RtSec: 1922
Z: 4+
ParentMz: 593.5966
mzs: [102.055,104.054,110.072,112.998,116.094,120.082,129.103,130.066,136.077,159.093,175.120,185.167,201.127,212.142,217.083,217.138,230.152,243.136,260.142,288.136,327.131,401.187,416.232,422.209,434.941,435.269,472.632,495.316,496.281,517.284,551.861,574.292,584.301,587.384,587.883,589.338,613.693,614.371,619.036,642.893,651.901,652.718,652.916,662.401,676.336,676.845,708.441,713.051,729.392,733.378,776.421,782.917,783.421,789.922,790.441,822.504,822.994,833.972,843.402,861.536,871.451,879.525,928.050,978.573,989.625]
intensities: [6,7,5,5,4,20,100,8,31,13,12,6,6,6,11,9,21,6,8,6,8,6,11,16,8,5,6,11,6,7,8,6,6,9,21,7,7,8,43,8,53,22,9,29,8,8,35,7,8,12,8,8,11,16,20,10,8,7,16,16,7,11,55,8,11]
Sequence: TKWTPNDLLEALKAKPYVKR [99%]
Modifications: none
Formula: C110H179N29O29
Theoretical neutral mass: 2370.3424 Da
Explained intensity: 60%
Backbone bonds with an ion: 14 of 19
Source protein: Protein FixC (DEACI_2543, A0A8S0VXG4)
Location: 247-266
Taxon: Acididesulfobacillus acetoxydans
Residues the ladder does not order: T1-K2, A14-K15, P16-K19
Fragment matches: 175.120 is y1, 662.401 is y5, 861.536 is y7, 989.625 is y8, 495.316 is y8^2, 551.861 is y9^2, 587.384 is y10^2, 651.901 is y11^2, 434.941 is y11^3, 708.441 is y12^2, 472.632 is y12^3, 822.504 is y14^2, 879.525 is y15^2, 928.050 is y16^2, 619.036 is y16^3, 978.573 is y17^2, 652.718 is y17^3, 230.152 is b2, 416.232 is b3, 517.284 is b4, 843.402 is b7, 422.209 is b7^2, 642.893 is y11-18^2, 212.142 is b2-18, 782.917 is b14-17^2, 589.338 is precursor-17^4, 243.136 is int LE, 260.142 is int WT-28, 288.136 is int WT, 327.131 is int PND, 102.055 is imm. E, 136.077 is imm. Y, 159.093 is imm. W, 783.421 is b14-17^2 iso1

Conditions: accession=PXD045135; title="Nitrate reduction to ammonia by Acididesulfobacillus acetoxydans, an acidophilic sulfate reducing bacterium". The specimen is from Acididesulfobacillus acetoxydans. Recorded for this sample: strain: DSM 29876; material: cells; medium: anoxic basal medium with glycerol and yeast extract; time: mid-exponential phase; treatment: sulfate as electron acceptor (20 mM sulfate). The sample was digested using trypsin. Instrument: Orbitrap Exploris 480 (fragmentation by HCD).